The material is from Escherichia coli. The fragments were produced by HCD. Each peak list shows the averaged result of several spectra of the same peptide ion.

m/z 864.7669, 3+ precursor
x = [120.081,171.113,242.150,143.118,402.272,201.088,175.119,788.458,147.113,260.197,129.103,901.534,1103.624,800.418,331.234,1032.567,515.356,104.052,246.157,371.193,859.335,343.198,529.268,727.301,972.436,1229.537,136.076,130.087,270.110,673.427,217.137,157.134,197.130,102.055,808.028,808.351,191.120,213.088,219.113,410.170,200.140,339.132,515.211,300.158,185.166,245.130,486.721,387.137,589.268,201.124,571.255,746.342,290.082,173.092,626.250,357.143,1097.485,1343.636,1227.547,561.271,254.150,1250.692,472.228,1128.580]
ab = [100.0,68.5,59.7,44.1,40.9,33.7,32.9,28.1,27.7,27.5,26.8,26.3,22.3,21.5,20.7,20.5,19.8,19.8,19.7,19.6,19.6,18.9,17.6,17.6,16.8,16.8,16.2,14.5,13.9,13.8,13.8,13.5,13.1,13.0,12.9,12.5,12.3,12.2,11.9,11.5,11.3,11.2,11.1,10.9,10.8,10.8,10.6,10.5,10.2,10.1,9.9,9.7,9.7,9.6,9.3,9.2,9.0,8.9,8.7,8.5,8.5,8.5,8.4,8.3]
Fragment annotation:
147.11: y1
260.20: y2
331.23: y3
402.27: y4
515.36: y5
673.43: y7
788.46: y8
901.53: y9
1032.57: y10
1103.62: y11
1250.69: y12
171.11: b2
242.15: b3
371.19: b4
1229.54: b13
129.10: y1-H2O
130.09: y1-NH3
1097.49: b12-H2O
143.12: a2
343.20: a4
173.09: internal-AE-CO
191.12: internal-FA-CO
201.09: internal-AE
213.09: internal-PD
217.14: internal-ML-CO
219.11: internal-FA
245.13: internal-ML
270.11: internal-PDG
300.16: internal-VAE
357.14: internal-PDGS
515.21: internal-PDGSAS
102.06: imm. E
104.05: imm. M
120.08: imm. F
Hits:
1. AVAEPDGSASETNLFAMLDSAIAALK 99%
Modifications: none; Formula: C112H182N28O40S; Backbone bonds with an ion: 15 of 25; Source protein: Flagellar hook-associated protein 3 (flgL, P29744); Residues: 187-212; Species: Escherichia coli; Stretches of unproven order: A1-V2, P5-N13, S20-A21